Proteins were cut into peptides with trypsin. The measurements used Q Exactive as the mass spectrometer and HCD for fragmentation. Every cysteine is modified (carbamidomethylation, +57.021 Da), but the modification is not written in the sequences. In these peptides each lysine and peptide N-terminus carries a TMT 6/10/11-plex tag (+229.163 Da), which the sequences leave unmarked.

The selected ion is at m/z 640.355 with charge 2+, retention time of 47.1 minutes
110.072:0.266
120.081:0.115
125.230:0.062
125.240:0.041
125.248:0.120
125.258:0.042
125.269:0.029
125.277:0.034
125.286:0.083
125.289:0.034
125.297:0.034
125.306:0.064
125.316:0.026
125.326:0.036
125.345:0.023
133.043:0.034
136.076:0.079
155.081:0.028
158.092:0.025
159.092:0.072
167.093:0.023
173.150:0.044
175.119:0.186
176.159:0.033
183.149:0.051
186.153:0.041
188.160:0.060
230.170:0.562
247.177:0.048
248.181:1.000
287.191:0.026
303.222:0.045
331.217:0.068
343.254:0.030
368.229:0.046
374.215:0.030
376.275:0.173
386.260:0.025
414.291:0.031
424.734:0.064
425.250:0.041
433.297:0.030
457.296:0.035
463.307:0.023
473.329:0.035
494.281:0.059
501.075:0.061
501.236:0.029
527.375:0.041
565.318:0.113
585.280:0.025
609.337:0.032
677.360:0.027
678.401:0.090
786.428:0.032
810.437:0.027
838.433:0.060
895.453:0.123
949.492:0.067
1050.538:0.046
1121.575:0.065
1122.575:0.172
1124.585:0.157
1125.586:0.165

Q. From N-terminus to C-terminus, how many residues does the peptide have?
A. The peptide is 9 residues long.

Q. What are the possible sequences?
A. TYALCGPIR
Est. probability: 99%

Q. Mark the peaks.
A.
  133.043 imm(C(cam))
  136.076 imm(Y)
  158.092 y1-NH3
  175.119 y1
  230.170 tag ion
  303.222 a1
  331.217 b1
  368.229 y3-NH3
  425.250 y4-NH3
  494.281 b2
  565.318 b3
  585.280 y5-NH3
  678.401 b4
  786.428 y7
  810.437 a5
  838.433 b5
  895.453 b6
  949.492 y8

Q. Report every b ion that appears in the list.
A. b1, b2, b3, b4, b5 and b6.

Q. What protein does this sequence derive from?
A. 40S ribosomal protein S21 (A0A8C5CHL9), residues 52 to 60 (shared; other genes: 2).

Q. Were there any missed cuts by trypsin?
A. Count: 0.